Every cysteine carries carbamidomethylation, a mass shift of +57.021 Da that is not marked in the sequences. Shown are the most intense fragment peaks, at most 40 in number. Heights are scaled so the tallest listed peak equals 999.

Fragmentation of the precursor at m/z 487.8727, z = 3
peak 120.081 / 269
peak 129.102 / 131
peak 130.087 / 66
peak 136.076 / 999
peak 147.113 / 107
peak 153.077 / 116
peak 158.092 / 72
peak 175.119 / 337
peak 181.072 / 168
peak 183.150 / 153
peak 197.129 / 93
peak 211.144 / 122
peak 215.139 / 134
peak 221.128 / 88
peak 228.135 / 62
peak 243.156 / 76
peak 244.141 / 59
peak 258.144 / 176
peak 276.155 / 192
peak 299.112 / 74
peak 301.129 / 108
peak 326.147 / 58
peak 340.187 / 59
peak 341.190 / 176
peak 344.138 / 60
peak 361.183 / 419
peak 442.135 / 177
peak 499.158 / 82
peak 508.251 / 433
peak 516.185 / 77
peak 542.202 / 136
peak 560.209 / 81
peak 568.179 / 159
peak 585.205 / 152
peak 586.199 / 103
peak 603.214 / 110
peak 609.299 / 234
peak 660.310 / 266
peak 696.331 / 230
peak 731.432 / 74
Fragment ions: 175.119 [y(1)], 361.183 [y(3)], 508.251 [y(4)], 609.299 [y(5)], 696.331 [y(6)], 181.072 [b(1)], 344.138 [b(2)], 516.185 [b(4)], 603.214 [b(5)], 158.092 [y(1)-NH3], 585.205 [b(5)-H2O], 153.077 [a(1)], 120.081 [imm. F], 136.076 [imm. Y]
Peptide: [Carbamyl]-HYDGSYSTFGER, probability 85%
PTMs: carbamylation on the N-terminus | Chemical formula: C63H84N18O23 | Theoretical neutral mass: 1460.5957 Da | Precursor error: +0.4 ppm | Intensity explained: 55% | Protein: Alpha-2-macroglobulin (A2M, P01023) | Species: Homo sapiens | Residues the ladder does not order: D3-G4, G10-E11

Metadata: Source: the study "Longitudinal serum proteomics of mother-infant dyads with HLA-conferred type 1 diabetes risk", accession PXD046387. Species: Homo sapiens. Sample details: material: serum; clinical group: HLA-conferred type 1 diabetes risk. The proteins had been digested by trypsin. Run on Q Exactive HF, fragmented with HCD.